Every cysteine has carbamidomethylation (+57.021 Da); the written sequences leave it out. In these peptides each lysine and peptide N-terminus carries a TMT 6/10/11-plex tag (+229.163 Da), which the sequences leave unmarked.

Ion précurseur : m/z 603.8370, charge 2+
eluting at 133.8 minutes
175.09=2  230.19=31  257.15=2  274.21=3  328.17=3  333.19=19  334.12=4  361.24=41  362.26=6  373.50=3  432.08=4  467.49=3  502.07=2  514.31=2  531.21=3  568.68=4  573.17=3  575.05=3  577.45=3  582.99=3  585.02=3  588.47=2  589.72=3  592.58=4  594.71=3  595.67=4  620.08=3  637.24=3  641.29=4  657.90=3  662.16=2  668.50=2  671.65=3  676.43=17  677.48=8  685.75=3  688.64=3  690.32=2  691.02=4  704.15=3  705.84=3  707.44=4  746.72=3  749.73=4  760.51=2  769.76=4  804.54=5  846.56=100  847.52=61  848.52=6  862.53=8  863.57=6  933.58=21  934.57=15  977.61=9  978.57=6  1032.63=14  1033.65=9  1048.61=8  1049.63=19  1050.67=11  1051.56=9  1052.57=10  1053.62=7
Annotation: 175.09 is y1 +R; 274.21 is y2 +V; 846.56 is y7; 361.24 is b1 +M; 676.43 is b4 +PFA; 862.53 is b5 +W; 933.58 is b6 +A; 1032.63 is b7 +V; 328.17 is y3-NH3; 514.31 is y4-NH3; 333.19 is a1; 577.45 is a3; 362.26 is b1 isotope; 677.48 is b4 isotope; 847.52 is y7 isotope; 934.57 is b6 isotope; 1033.65 is b7 isotope
Possible peptides:
1) MPFAWAVR, firm, 99%
PTMs: only the fixed ones
Molecular formula: C55[13C]4H88N13[15N]O11S
Calculated mass: 1205.6582 Da
Bonds covered: 5 of 7
From protein: Dedicator of cytokinesis protein 10 (DOCK10, Q96BY6)
Species: Homo sapiens

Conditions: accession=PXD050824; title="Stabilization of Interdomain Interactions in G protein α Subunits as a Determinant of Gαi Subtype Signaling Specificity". The sample was taken from Homo sapiens. Proximity-labeling proteomics compared the interaction partners of the closely related G protein subunits Gαi1 and Gαi2 to explain why Gαi1 engages targets such as PDZ-RhoGEF more strongly. Labeled proteins were digested on bead, multiplexed with TMT 11-plex and fractionated, so each run mixes all conditions. Digestion: trypsin. Instrument: Orbitrap Fusion (fragmentation by CID). MS2 resolution: low (0.5 m/z tolerance).